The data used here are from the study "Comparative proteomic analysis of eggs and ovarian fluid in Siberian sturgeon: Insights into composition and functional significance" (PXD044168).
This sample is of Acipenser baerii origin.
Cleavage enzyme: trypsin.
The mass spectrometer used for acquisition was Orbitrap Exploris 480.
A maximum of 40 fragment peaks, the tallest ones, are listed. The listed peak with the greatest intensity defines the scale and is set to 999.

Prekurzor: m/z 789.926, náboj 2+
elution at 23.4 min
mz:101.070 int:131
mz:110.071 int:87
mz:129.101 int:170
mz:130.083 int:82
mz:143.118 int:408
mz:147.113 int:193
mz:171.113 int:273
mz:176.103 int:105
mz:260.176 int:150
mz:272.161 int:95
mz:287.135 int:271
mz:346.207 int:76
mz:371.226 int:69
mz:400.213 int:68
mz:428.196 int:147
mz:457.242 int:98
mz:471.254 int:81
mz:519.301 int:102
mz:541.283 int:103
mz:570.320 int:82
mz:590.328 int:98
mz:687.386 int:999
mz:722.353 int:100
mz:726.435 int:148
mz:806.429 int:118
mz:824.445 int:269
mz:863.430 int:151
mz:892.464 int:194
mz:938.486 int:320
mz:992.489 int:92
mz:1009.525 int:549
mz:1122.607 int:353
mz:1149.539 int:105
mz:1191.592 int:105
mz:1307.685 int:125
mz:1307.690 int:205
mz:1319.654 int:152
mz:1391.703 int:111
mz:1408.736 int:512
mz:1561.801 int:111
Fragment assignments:
147.113,y1 +K
519.301,y4 +MQI
590.328,y5 +A
687.386,y6 +P
824.445,y7 +H
938.486,y8 +N
1009.525,y9 +A
1122.607,y10 +L
1307.690,y12 +GQ
1408.736,y13 +T
171.113,b2 +AV
272.161,b3 +T
457.242,b5 +GQ
570.320,b6 +L
892.464,b9 +ANH
1191.592,b12 +PAM
1319.654,b13 +Q
129.101,y1-18
371.226,y3-17
992.489,y9-17
1391.703,y13-17
143.118,a2
287.135,int. TGQ
428.196,int. PAMQ
541.283,int. PAMQI
101.070,Q immonium
110.071,H immonium
Call: AVTGQLANHPAMQIK (confidence 0.99)
Mods: none
Monoisotopic mass: 1577.8348 Da
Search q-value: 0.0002
From protein: Vitellogenin (EOD39_12989, A0A662YPP2)
Position in protein: 1244-1258